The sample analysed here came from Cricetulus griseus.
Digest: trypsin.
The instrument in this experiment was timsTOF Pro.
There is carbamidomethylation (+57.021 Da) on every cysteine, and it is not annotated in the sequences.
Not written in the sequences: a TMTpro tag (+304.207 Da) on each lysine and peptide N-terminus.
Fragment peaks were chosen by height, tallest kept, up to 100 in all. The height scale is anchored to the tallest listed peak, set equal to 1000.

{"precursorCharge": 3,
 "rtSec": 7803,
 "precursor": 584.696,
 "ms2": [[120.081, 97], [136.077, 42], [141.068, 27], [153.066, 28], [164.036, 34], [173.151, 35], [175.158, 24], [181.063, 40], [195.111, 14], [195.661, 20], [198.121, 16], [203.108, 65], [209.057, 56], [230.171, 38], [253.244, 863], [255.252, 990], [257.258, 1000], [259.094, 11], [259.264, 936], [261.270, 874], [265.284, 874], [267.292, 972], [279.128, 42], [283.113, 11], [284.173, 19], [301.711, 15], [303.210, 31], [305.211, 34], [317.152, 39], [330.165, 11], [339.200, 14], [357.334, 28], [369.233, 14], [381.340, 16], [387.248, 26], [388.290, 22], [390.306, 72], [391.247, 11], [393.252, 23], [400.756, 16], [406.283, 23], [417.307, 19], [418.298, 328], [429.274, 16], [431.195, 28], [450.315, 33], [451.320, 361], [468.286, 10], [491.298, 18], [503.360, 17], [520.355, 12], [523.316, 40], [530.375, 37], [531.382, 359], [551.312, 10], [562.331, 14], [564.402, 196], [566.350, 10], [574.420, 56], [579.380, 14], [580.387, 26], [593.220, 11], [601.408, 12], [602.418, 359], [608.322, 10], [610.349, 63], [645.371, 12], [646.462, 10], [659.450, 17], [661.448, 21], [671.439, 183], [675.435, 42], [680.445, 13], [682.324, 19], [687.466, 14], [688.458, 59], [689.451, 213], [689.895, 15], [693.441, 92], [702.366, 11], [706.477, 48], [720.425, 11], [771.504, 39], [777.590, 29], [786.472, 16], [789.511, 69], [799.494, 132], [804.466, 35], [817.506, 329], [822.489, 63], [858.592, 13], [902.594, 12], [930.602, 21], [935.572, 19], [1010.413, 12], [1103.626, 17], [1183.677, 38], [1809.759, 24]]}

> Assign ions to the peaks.
- 451.320: y1
- 564.402: y2
- 693.441: y3
- 822.489: y4
- 935.572: y5
- 468.286: y5^2
- 418.298: b1
- 531.382: b2
- 602.418: b3
- 689.451: b4
- 817.506: b5
- 930.602: b6
- 675.435: y3-H2O
- 523.316: y6-H2O^2
- 671.439: b4-H2O
- 799.494: b5-H2O
- 390.306: a1
- 574.420: a3
- 789.511: a5
- 902.594: a6

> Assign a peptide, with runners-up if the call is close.
ILASQLEEIK (confidence 0.99)